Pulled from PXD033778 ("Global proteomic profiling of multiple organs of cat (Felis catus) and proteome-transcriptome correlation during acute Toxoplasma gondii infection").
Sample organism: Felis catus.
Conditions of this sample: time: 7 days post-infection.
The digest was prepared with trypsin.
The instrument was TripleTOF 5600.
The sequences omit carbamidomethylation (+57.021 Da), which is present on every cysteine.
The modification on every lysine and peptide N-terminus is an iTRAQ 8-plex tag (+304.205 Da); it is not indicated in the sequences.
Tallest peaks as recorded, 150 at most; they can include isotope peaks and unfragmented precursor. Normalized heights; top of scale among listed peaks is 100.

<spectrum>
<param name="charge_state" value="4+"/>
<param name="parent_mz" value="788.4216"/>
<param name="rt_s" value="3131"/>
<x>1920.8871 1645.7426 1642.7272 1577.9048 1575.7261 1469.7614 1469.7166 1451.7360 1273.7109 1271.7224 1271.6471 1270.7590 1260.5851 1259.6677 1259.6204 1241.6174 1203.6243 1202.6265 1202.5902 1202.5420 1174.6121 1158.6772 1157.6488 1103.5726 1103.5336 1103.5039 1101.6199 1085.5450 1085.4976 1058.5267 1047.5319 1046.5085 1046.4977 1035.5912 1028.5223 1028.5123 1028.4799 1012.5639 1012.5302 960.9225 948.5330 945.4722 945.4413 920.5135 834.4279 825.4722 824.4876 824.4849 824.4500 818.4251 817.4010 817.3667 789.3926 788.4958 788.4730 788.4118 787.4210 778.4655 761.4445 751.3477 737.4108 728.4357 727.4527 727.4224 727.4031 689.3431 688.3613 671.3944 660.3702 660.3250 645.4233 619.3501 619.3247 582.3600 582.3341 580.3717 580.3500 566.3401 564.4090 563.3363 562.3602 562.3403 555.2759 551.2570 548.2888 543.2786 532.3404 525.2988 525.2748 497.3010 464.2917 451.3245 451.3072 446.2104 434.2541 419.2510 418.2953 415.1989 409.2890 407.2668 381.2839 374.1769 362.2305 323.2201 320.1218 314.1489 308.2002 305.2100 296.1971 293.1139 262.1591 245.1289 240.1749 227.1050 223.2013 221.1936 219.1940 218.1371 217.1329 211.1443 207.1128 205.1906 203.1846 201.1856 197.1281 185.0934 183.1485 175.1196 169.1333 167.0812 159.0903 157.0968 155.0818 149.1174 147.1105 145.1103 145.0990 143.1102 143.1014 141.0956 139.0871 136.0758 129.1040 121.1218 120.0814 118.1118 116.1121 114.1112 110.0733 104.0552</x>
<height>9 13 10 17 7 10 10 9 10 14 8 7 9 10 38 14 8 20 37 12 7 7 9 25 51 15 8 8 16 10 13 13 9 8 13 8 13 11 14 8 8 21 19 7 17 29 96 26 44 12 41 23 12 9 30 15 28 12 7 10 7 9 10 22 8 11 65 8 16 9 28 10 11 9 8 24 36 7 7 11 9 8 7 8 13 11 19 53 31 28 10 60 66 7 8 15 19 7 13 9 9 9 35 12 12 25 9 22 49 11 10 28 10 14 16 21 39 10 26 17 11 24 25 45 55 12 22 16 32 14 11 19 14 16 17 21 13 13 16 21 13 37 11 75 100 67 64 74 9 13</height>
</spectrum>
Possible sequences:
  GYYEQTGVGPLPVVLFNGMPFEK (confidence 99%)
Modifications: only the fixed ones | Mass error: -4.7 ppm | Bonds covered: 15 of 22 | From protein: UDP-glucose glycoprotein glucosyltransferase 1 (UGGT1, A0ABI7YAP5) | Residues: 621-643 | Order taken from the database: P10-L11, P12-N17, G18-M19
Labelled peaks: 104.0552 (immonium M), 114.1112 (reporter), 116.1121 (reporter), 118.1118 (reporter), 121.1218 (reporter), 136.0758 (immonium Y), 296.1971 (int. PVV), 305.2100 (intact tag), 362.2305 (b(1)), 407.2668 (int. PLPV), 451.3245 (y(1)), 497.3010 (a(2)), 525.2988 (b(2)), 555.2759 (y(7)-17^2), 562.3602 (y(2)-18), 563.3363 (y(2)-17), 580.3500 (y(2)), 660.3702 (a(3)), 688.3613 (b(3)), 727.4224 (y(3)), 817.4010 (b(4)), 824.4849 (y(4)), 945.4722 (b(5)), 1012.5302 (y(6)), 1028.4799 (b(6)-18), 1046.5085 (b(6)), 1103.5336 (b(7)), 1174.6121 (a(8)), 1202.5902 (b(8)), 1241.6174 (b(9)-18), 1259.6204 (b(9)), 1451.7360 (b(11)-18), 1469.7614 (b(11))